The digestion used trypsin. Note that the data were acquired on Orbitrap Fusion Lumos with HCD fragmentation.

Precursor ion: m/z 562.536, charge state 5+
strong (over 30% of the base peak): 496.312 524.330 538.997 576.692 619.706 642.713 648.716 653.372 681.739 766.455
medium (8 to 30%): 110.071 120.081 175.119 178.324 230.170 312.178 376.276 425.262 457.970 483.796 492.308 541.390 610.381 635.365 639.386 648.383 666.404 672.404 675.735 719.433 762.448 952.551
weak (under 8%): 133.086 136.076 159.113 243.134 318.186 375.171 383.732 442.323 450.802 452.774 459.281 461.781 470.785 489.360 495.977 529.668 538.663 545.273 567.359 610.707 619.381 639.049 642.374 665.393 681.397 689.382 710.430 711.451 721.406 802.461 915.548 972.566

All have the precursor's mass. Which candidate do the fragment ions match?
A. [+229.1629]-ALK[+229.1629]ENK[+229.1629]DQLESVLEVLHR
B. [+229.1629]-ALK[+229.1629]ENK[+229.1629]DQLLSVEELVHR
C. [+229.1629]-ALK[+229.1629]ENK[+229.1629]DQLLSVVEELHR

A, that is, [+229.1629]-ALK[+229.1629]ENK[+229.1629]DQLESVLEVLHR. Matches (b and y ions) = 19 for A, 11 for B and 8 for C.

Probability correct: 99%
Fragment annotation: 110.07 imm H; 175.12 y1; 230.17 cleaved tag; 243.13 int LE; 312.18 y2; 383.73 y6++; 425.26 y3; 450.80 b4++; 457.97 b6+++; 496.31 b7+++; 524.33 y4; 539.00 b8+++; 576.69 b9+++; 619.71 b10+++; 635.37 y5-H2O; 648.72 b11+++; 653.37 y5; 681.74 b12+++; 719.43 b13+++; 762.45 b14+++; 766.46 y6; 952.55 y8; 972.57 b11++